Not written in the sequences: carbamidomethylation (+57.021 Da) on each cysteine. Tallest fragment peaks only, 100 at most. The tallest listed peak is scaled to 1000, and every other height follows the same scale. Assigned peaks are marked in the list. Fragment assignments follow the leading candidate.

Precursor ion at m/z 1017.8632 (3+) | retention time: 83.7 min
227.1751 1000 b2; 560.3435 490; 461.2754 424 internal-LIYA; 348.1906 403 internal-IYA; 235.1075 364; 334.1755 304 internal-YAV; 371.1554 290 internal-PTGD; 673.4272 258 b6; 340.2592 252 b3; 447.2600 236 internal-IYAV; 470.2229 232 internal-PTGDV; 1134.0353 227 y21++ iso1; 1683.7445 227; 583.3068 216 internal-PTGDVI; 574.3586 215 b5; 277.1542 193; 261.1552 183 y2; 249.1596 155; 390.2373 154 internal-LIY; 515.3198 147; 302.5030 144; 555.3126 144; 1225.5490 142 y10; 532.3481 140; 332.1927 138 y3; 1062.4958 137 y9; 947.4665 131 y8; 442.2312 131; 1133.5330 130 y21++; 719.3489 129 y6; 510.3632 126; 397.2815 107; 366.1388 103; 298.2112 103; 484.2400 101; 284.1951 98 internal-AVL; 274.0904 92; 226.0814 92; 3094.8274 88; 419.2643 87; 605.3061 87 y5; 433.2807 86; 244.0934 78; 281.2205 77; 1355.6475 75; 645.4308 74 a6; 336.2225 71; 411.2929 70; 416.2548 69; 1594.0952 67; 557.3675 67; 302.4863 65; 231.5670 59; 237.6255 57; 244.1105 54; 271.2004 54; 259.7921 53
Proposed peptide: LLIYAVLPTGDVIGDSAKYDVENCLANK
ID confidence: 90%
Modifications: only the fixed ones
Chemical formula: C136H219N33O44S
Monoisotopic mass: 3050.5634 Da
Error: +1.4 ppm
Intensity explained: 58%
Cleavages seen: 12 of 27
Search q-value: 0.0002
Taxon: Homo sapiens
Order taken from the database: Y4-A5, P8-K18, V21-E22, C24-L25, N27-K28

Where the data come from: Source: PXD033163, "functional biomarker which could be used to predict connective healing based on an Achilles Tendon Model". Sample species: Homo sapiens. Sample details: material: Achilles tendon biopsy; clinical group: acute Achilles tendon rupture; method: C18 nanoLC, Q Exactive HF, data-dependent HCD. Proteins were proteolysed with trypsin. The experiment used HCD for fragmentation.